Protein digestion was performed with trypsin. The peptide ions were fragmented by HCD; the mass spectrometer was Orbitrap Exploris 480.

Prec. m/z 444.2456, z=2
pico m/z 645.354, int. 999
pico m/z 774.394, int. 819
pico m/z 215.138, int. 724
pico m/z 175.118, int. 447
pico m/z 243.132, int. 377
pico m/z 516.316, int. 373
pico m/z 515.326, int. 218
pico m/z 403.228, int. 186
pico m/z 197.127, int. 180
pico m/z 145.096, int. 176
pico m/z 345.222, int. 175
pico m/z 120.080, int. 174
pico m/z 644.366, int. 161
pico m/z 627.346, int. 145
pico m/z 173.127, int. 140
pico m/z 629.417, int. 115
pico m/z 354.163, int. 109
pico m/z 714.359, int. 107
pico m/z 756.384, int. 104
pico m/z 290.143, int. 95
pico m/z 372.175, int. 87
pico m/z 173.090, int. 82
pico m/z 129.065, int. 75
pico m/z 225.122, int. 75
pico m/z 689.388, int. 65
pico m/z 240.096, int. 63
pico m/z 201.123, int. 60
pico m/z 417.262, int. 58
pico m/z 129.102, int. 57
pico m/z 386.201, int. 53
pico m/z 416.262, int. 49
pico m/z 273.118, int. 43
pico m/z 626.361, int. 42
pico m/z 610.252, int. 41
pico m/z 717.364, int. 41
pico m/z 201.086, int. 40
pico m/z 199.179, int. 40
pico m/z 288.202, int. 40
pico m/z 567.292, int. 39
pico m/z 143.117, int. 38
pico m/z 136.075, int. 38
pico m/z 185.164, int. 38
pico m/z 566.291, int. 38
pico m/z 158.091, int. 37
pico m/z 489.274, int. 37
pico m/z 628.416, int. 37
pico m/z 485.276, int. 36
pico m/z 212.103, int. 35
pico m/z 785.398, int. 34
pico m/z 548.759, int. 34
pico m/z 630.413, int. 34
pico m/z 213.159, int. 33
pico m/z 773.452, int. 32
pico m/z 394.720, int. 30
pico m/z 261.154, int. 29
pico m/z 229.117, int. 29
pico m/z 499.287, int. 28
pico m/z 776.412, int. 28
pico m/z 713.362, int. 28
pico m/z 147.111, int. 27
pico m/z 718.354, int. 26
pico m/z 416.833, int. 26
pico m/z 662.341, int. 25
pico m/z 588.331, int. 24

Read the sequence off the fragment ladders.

Precursor at m/z 444.2456 and 2+, hence neutral mass 886.477 Da.

In the y series, reading runs from the C-terminus and begins at water plus a proton (19.018):
y1 175.118: +156.100 = R
y2 290.143: +115.025 = D
y3 403.228: +113.085 = L/I
y4 516.316: +113.088 = L/I
y5 645.354: +129.038 = E
y6 774.394: +129.040 = E
Step from the last y ion to MH+: 113.09 = L/I

Reading from the N-terminal end, the b series starts at a proton (1.007):
b2 243.132: +242.125 = a mass that would fit E + L/I, or K + N
b3 372.175: +129.043 = E
b ion 713.362: +341.187 = a gap that this step does not resolve
Difference between MH+ less water and the last b ion: 156.11 = R

Record: peptide IEELLDR, matched; mass 886.476 Da, calculated. These steps cannot tell L from I.

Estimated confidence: 90%
Competing matches: LEELLDR 10%
Fragment annotation, taking the likeliest candidate: 645.354 y5; 774.394 y6; 215.138 a2; 175.118 y1; 243.132 b2; 516.316 y4; 403.228 y3; 627.346 y5-H2O; 354.163 b3-H2O; 756.384 y6-H2O; 290.143 y2; 372.175 b3; 225.122 b2-H2O; 201.123 internal LD-CO; 386.201 y3-NH3; 273.118 y2-NH3; 158.091 y1-NH3; 229.117 internal LD; 499.287 y4-NH3; 713.362 b6